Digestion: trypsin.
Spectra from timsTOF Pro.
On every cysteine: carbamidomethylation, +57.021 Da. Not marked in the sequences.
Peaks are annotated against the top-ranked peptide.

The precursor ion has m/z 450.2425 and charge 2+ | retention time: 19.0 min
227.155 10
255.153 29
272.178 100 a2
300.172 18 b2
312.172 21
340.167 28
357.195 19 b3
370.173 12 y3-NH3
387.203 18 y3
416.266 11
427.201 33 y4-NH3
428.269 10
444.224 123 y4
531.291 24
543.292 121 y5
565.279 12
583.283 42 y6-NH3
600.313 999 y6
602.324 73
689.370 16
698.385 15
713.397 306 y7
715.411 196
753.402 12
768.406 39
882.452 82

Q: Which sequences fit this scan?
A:
* WIGVGPDR - 0.99

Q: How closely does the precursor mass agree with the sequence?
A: The theoretical m/z is 450.2403, which gives an error of +4.8 ppm.

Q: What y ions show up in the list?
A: y3, y4, y5, y6 and y7.

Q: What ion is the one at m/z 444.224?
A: The annotation at m/z 444.224 is y4, which stands for the last 4 residues (GPDR), charge 1+.